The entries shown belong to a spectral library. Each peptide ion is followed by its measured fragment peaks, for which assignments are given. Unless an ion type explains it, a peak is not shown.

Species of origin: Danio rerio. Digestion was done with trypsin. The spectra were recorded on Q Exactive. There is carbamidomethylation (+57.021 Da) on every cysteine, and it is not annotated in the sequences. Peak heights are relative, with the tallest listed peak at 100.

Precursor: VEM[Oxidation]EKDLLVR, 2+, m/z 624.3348
(88.040 3%) <imm(D)>
(102.055 18%) <imm(E)>
(175.118 23%) <y(1)>
(201.123 100%) <a(2)>
(213.159 4%) <int(LV)>
(229.118 32%) <b(2)>
(274.186 10%) <y(2)>
(387.269 12%) <y(3)>
(500.354 22%) <y(4)>
(501.273 14%) <y(8)-H2O++>
(615.379 18%) <y(5)>
(1002.529 12%) <y(8)-NH3>
(1019.551 20%) <y(8)>
(1148.590 4%) <y(9)>
Estimated confidence: very likely, 90%
Runners-up: VEM[Oxidation]KEDLLVR (long shot, 5%)

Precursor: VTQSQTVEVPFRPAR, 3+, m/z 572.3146
(120.081 17%) <imm(F)>
(173.128 100%) <a(2)>
(175.119 19%) <y(1)>
(183.113 19%) <b(2)-H2O>
(201.123 96%) <b(2)>
(311.172 15%) <b(3)-H2O>
(421.752 14%) <y(7)++>
(535.810 13%) <y(9)++>
(586.336 16%) <y(10)++>
(693.876 27%) <y(12)++>
(726.406 17%) <y(6)-NH3>
(743.430 11%) <y(6)>
(842.493 9%) <y(7)>
Estimated confidence: near certain, 99%

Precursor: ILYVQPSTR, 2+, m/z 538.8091
(84.045 13%) <imm(Q-NH3)>
(86.097 100%) <imm(L/I)>
(101.071 11%) <imm(Q)>
(136.076 58%) <imm(Y)>
(158.092 3%) <y(1)-NH3>
(175.119 10%) <y(1)>
(199.180 18%) <a(2)>
(227.175 11%) <b(2)>
(460.251 11%) <y(4)>
(588.308 7%) <y(5)>
(687.376 8%) <y(6)>
(850.440 13%) <y(7)>
Estimated confidence: near certain, 99%